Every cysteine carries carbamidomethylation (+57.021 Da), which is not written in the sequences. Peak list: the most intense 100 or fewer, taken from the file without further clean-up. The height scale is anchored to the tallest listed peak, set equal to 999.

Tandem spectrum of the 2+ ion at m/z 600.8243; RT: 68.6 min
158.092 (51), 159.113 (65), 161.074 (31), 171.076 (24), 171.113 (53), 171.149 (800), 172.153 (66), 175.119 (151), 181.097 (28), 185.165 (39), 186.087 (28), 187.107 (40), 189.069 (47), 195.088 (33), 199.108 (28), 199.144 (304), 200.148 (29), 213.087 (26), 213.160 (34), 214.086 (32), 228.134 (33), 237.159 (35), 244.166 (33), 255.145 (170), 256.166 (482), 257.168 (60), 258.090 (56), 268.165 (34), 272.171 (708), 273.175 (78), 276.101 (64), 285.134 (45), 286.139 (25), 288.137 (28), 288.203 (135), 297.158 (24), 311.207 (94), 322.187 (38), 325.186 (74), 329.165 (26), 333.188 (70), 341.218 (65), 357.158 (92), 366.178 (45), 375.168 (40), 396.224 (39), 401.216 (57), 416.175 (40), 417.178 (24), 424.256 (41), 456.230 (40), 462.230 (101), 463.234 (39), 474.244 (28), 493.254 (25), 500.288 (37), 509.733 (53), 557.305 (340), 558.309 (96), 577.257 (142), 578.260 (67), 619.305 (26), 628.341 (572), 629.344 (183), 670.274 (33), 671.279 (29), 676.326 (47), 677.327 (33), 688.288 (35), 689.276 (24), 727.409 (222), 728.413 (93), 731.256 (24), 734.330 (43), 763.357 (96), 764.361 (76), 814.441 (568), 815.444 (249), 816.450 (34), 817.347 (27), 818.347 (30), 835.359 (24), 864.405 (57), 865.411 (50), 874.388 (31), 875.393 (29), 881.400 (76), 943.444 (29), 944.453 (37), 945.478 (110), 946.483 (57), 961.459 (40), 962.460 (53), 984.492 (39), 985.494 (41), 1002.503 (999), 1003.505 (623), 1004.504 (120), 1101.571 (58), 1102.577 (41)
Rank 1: VVGMSVAGVEPR - 0.99
Matched intensity: 75%
Backbone bonds with an ion: 10 of 11
Protein match: Beta-ketoadipyl-CoA thiolase (SPO0758, Q5LVE4)
Residues: 281-292
Residues whose order the peaks leave open: G8-V9
Peak identities: 1002.503 y10, 171.149 a2, 272.171 y2, 1003.505 y10 M+1, 628.341 y6, 814.441 y8, 256.166 b3, 557.305 y5, 199.144 b2, 815.444 y8 M+1, 727.409 y7, 629.344 y6 M+1, 255.145 y2-NH3, 175.119 y1, 1004.504 y10 M+2, 945.478 y9, 558.309 y5 M+1, 728.413 y7 M+1, 273.175 y2 M+1, 172.153 a2 M+1, 159.113 internal SV-CO, 276.101 internal GMS, 257.168 b3 M+1, 1101.571 y11, 946.483 y9 M+1, 401.216 y3, 258.090 internal GMS-H2O, 171.113 internal VA, 158.092 y1-NH3, 189.069 internal GM, 985.494 y10-H2O M+1, 1102.577 y11 M+1, 375.168 internal VGMS, 456.230 b5-H2O, 187.107 internal SV, 984.492 y10-H2O, 816.450 y8 M+2, 228.134 internal VAG, 161.074 internal GM-CO, 200.148 b2 M+1, 288.137 internal VGM, 286.139 internal GVE
Probable second peptide in the scan: MFHGQSFPTSVDETGR, charge 3, m/z 599.27; its peaks: 333.188 y3, 416.175 b3, 462.230 y4, 577.257 y5, 676.326 y6, 688.288 b6, 763.357 y7, 835.359 b7, 864.405 y8, 961.459 y9

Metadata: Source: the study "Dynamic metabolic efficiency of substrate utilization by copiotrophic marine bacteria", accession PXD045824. The study's record names Alteromonas macleodii and Ruegeria pomeroyi DSS-3. enzyme=trypsin. The data come from Orbitrap Fusion.